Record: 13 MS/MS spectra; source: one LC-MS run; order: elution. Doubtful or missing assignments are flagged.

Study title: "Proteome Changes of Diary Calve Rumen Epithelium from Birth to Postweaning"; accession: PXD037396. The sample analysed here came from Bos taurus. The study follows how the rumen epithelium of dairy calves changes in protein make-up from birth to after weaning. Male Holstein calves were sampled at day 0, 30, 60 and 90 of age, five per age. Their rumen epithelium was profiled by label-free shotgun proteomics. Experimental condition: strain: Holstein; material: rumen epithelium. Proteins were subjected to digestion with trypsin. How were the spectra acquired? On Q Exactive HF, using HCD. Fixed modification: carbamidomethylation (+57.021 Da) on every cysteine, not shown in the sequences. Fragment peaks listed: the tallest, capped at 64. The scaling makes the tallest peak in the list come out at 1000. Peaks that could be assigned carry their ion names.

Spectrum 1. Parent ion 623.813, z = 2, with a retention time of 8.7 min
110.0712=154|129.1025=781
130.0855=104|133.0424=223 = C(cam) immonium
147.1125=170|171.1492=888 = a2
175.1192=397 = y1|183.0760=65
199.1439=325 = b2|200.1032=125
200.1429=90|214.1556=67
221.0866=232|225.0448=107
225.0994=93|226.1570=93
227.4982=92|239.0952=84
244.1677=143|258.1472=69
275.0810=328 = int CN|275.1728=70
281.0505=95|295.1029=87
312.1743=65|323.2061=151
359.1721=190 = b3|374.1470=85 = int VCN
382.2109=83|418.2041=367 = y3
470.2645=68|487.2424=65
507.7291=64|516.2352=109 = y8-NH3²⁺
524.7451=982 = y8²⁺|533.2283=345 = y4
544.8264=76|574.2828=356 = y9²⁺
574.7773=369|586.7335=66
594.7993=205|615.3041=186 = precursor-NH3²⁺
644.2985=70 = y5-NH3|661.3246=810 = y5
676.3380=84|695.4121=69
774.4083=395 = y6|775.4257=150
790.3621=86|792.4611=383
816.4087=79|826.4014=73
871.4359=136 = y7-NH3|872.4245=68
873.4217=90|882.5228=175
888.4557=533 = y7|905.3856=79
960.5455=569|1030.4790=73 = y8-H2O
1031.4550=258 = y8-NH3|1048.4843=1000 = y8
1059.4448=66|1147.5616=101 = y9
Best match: VVCNIKDNER
Posterior probability: 99%
Formula: C50H87N17O18S | From protein: Thioredoxin reductase 1, cytoplasmic (TXNRD1, O62768)

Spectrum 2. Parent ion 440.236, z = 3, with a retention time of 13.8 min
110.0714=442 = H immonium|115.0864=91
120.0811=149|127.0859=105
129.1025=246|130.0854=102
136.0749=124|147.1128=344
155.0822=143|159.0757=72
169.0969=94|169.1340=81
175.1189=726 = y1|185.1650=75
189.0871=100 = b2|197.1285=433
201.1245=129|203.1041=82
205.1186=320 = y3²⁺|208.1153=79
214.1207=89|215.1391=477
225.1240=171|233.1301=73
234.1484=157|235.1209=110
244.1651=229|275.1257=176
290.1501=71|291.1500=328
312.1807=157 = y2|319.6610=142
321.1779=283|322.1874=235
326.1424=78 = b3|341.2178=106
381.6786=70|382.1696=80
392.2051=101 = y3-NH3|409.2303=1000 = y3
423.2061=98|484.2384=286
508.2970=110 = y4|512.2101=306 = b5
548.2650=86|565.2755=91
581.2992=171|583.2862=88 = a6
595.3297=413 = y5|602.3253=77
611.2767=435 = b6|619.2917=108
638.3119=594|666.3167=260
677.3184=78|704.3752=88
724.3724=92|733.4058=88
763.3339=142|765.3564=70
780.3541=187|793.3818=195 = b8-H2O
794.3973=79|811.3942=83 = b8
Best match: TSHGEVISVPHR
Posterior probability: 99%
Formula: C56H91N19O18 | From protein: Metaxin-1 (MTX1, Q2TBS1)

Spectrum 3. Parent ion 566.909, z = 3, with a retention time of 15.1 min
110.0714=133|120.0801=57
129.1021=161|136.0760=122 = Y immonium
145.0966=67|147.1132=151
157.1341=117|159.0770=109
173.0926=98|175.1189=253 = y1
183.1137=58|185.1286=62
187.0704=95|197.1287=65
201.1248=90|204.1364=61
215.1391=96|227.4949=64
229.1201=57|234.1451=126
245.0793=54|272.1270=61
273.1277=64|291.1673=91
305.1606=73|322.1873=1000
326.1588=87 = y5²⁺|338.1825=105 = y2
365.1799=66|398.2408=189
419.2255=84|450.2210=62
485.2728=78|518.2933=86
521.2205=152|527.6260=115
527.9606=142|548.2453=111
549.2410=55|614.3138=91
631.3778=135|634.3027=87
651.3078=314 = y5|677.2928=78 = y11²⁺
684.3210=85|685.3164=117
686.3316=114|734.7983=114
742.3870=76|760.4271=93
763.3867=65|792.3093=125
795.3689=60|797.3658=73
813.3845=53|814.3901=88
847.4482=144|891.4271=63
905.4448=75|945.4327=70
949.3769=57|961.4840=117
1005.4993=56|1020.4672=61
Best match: KCGEDEETVPSEYR
Posterior probability: 90%
Formula: C69H107N19O29S

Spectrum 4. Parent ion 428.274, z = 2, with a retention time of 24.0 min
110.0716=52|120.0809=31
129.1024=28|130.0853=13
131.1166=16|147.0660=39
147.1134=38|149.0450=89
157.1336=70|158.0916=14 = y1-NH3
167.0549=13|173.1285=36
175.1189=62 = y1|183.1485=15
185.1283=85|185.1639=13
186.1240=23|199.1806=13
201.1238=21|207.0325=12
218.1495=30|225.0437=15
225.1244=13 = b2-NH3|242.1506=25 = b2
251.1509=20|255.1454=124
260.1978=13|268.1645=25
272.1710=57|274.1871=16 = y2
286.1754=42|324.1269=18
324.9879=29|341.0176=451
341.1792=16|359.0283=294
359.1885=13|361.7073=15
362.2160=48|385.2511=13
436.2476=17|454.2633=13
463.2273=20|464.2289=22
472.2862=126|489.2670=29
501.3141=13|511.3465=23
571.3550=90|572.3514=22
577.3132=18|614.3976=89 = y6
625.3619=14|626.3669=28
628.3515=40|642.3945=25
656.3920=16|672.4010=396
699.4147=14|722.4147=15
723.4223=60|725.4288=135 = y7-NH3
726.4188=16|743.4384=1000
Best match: LQGGLIVR
Posterior probability: 85%
Lower-ranked matches: other (15%)
Formula: C38H70N12O10

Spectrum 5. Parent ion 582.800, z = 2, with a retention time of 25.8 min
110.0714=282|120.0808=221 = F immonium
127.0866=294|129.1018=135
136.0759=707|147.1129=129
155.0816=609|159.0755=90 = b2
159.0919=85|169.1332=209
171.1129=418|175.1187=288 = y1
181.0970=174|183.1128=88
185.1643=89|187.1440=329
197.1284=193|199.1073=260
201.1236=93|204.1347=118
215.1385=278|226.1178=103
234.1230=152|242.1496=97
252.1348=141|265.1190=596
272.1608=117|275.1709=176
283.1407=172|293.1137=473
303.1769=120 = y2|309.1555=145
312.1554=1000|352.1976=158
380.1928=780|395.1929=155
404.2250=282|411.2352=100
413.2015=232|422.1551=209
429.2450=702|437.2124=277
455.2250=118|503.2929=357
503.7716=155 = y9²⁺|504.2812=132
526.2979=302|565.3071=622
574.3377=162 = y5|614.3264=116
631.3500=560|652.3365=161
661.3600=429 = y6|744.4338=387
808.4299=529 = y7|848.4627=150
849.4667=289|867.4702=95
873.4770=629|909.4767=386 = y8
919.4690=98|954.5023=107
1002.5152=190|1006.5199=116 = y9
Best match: ASPTFSSALQR
Posterior probability: 90%
Formula: C50H81N15O17 | From protein: Ladinin 1 (LAD1, A0A3S5ZP82)
Likely interfering peptide: YEELQVTAGR (2+, m/z 583.29): b2 293.1137, y4 404.2250, b3 422.1551, y5 503.2929, y6 631.3500, y7 744.4338, y8 873.4770, y9 1002.5152

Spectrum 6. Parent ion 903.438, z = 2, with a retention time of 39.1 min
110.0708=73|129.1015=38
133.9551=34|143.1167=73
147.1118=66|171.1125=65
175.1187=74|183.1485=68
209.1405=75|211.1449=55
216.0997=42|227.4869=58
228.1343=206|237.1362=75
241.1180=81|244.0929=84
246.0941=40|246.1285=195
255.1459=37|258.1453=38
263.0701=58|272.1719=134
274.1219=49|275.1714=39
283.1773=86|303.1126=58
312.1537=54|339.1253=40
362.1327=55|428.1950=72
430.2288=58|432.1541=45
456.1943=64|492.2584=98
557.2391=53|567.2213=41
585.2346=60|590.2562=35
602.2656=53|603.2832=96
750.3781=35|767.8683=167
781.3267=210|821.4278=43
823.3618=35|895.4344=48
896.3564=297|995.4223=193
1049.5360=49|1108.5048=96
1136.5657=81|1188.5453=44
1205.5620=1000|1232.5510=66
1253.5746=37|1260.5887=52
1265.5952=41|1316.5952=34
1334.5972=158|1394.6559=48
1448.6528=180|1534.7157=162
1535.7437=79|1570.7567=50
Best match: no reliable match

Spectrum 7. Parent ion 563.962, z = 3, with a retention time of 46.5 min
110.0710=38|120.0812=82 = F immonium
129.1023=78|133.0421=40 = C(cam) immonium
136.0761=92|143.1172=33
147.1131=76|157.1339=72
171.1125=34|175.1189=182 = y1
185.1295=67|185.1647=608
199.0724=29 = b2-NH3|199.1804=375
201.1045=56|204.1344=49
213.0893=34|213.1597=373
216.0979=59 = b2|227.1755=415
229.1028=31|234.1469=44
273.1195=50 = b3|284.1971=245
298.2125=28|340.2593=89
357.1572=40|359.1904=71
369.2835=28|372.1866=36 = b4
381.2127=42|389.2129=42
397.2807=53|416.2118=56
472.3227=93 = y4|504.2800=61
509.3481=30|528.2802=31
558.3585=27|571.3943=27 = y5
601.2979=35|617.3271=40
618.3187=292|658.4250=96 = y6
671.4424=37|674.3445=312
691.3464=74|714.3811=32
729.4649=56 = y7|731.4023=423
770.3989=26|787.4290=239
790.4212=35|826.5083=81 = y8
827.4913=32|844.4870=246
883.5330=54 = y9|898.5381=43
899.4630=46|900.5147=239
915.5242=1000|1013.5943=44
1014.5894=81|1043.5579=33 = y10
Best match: SQGVFQCGPASVIAIR
Posterior probability: 90%
Formula: C73H120N22O22S | From protein: Protein-glutamine gamma-glutamyltransferase E (TGM3, A6QP57)
Likely interfering peptide: ILLLGLDNAGK (2+, m/z 563.84): y1 147.1131, y2 204.1344, b2 227.1755, b3 340.2593, y4 389.2129, y6 617.3271, y7 674.3445, y8 787.4290, y9 900.5147, y10 1013.5943

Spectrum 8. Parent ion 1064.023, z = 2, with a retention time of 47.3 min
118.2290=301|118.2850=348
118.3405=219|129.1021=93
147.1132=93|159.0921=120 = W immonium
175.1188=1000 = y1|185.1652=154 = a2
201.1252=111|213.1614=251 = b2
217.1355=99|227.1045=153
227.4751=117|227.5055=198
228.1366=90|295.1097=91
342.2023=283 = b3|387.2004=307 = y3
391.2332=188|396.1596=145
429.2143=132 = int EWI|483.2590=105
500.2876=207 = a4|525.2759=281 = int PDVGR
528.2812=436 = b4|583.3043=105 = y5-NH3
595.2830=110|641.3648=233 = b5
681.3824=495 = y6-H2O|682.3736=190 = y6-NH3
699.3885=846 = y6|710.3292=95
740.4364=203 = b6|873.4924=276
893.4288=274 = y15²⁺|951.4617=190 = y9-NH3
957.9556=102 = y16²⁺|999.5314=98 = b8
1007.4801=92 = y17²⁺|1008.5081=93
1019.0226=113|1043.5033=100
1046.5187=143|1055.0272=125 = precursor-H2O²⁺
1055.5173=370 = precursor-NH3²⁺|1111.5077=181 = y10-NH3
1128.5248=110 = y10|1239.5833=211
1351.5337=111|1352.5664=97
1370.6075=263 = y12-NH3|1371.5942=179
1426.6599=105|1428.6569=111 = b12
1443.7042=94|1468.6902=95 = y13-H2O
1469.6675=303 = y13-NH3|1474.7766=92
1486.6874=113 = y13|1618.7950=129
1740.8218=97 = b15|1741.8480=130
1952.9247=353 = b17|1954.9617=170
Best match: LVEWIVMQCGPDVGRPDR
Posterior probability: 99%
Formula: C92H147N27O27S2 | From protein: Transgelin (TAGLN, Q9TS87)

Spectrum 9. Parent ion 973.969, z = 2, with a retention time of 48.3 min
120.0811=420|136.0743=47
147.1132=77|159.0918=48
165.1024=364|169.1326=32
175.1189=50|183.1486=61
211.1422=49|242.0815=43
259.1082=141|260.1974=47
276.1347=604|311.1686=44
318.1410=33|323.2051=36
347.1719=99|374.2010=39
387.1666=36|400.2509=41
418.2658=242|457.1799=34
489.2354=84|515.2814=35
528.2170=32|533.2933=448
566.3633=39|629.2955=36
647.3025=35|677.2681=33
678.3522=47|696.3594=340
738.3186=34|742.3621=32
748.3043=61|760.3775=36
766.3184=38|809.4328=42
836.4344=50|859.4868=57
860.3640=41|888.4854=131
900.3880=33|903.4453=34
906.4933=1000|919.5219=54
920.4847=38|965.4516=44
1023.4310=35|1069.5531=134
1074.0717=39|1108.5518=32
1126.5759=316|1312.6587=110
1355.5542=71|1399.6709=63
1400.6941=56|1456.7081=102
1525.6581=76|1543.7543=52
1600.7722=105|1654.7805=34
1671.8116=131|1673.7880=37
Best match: unassigned

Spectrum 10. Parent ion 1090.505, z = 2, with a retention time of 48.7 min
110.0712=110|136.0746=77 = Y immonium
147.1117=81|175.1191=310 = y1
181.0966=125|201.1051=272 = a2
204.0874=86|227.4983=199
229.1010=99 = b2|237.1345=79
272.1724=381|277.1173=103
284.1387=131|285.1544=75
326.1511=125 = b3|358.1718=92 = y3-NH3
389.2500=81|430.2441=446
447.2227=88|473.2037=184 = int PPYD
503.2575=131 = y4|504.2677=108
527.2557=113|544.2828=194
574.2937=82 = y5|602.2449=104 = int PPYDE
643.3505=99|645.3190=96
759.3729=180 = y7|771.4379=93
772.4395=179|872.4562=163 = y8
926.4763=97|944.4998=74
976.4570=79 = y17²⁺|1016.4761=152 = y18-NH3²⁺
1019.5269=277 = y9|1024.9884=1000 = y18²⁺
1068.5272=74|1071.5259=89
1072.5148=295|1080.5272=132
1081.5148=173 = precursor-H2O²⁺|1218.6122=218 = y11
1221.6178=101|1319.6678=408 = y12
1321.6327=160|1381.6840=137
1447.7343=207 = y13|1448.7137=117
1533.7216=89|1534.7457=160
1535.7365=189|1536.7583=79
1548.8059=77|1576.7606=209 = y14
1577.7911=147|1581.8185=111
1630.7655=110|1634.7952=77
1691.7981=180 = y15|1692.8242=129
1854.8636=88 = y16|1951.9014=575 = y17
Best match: MPPYDEQTQAFINAAQEAR
Posterior probability: 99%
Formula: C94H142N26O32S | From protein: Glucosidase 2 subunit beta (PRKCSH, Q28034)

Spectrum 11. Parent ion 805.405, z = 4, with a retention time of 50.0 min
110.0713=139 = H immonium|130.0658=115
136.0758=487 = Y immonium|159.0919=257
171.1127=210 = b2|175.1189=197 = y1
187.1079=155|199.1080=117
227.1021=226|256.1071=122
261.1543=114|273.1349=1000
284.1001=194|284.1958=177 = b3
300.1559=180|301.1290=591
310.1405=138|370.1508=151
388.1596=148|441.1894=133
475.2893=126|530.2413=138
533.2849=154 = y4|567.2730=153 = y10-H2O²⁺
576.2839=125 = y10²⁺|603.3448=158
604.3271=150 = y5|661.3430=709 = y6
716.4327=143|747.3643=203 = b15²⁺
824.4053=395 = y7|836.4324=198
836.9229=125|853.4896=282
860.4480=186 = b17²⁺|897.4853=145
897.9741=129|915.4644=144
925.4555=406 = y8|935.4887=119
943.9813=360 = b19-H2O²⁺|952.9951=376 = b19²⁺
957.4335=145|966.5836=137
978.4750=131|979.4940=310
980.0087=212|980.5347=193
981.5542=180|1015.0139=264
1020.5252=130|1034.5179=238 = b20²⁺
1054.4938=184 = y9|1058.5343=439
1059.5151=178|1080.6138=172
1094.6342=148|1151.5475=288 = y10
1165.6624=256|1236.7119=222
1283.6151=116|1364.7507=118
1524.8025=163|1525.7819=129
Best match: VALLGGSHGGFLSCHLIGQYPETYGACVVR
Posterior probability: 90%
Formula: C143H220N40O41S2 | From protein: Acylamino-acid-releasing enzyme (APEH, P80227)
Likely interfering peptide: NWSAAGSAFCQAAQLHLQLQSK (3+, m/z 806.06): b2 301.1290, b3 388.1596, y4 475.2893, y5 603.3448, y6 716.4327, y7 853.4896, y9 1094.6342, y10 1165.6624

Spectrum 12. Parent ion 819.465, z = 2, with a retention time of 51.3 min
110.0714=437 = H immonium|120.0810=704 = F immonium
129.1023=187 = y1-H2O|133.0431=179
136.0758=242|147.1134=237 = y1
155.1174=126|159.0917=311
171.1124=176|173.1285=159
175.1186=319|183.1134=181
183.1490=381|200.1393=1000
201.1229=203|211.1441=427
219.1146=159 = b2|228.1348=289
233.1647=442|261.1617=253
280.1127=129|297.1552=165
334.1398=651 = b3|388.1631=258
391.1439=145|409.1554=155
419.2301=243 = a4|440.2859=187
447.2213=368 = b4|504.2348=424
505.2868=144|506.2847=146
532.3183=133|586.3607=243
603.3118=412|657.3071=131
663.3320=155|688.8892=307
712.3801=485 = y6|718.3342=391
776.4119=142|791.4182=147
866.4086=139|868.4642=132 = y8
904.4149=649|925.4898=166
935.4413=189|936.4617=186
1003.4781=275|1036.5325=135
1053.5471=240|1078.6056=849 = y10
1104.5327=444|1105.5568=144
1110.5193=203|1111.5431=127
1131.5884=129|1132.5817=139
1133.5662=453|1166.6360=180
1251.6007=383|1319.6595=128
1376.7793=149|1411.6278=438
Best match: FADLIPIGVPHMVTK
Posterior probability: 90%
Formula: C77H124N18O19S
Likely interfering peptide: NICFTVWDVGGQDK (2+, m/z 819.88): b2 228.1348, b3 388.1631, y6 603.3118, y7 718.3342, y8 904.4149, y9 1003.4781, y10 1104.5327, y11 1251.6007, y12 1411.6278

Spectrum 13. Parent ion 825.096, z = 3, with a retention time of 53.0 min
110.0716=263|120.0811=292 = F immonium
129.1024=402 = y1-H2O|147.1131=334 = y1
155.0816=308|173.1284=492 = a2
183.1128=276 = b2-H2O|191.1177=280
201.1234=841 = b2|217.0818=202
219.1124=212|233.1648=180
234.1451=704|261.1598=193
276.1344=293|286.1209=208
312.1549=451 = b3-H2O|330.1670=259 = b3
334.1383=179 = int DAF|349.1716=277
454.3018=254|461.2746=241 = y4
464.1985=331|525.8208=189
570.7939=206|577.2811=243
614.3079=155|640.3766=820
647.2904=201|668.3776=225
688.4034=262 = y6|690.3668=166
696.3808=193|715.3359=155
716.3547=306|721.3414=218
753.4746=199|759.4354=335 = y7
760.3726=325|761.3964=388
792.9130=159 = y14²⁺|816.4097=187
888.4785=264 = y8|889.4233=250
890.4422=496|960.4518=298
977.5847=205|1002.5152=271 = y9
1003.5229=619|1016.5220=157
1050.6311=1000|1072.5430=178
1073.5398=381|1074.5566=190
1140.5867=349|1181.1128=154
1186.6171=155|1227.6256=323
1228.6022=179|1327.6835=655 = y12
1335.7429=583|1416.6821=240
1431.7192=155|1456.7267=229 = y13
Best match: ISELDAFLKEPDLNEANLSNLK
Posterior probability: 99%
Formula: C109H177N27O38 | From protein: Proteasome activator complex subunit 1 (PSME1, Q4U5R3)